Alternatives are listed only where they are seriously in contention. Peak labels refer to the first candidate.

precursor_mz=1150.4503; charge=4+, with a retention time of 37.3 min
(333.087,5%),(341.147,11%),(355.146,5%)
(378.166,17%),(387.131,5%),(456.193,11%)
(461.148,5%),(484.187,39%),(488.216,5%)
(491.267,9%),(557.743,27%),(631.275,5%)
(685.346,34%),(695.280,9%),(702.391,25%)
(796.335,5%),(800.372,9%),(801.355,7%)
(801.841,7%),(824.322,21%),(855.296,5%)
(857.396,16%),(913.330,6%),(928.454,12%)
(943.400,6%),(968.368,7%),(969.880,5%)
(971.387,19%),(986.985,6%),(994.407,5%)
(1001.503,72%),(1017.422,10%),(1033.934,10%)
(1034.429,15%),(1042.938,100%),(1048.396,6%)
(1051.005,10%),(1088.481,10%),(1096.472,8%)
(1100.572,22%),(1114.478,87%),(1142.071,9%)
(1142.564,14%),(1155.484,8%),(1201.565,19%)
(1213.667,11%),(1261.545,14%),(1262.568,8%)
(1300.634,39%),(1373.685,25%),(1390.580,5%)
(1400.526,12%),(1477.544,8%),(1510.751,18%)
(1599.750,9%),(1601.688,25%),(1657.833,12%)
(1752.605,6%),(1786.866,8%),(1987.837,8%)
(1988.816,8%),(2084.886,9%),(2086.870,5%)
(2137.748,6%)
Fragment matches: {"333.087": "int. C[+57.0215]DG", "341.147": "int. EPN", "355.146": "int. PPC[+57.0215]", "378.166": "b3", "387.131": "int. PC[+57.0215]E", "461.148": "int. C[+57.0215]DGQ", "484.187": "int. PPC[+57.0215]E", "488.216": "int. PNEF", "491.267": "y4", "557.743": "y10^2", "631.275": "y11^2", "685.346": "y6", "695.280": "int. PPC[+57.0215]EPN", "800.372": "y7", "801.355": "y14^2", "857.396": "y8", "994.407": "y17^2", "1017.422": "y9", "1033.934": "y18-18^2", "1034.429": "y18-17^2", "1042.938": "y18^2", "1114.478": "y10", "1155.484": "y21^2", "1261.545": "y11", "1390.580": "y12", "1601.688": "y14", "1987.837": "y17", "2084.886": "y18"}
ID: DYVC[+57.0215]DGQEDC[+57.0215]RDGSDELDC[+57.0215]GPAPPC[+57.0215]EPNEFPC[+57.0215]GN[+0.9840]GHC[+57.0215]ALK (confidence 90%)
Modifications: carbamidomethylation on C4, carbamidomethylation on C10, carbamidomethylation on C19, carbamidomethylation on C25, carbamidomethylation on C32, deamidation on N34 and carbamidomethylation on C37
Elemental formula: C184H272N54O73S6
Explained intensity: 51%
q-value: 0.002

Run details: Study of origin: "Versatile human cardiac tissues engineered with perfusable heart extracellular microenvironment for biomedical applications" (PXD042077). Taxonomy: Sus scrofa domesticus. Experimental condition: material: decellularized heart extracellular matrix hydrogel. Proteins were subjected to digestion with trypsin. Precursors were fragmented using HCD; instrument: Q Exactive HF.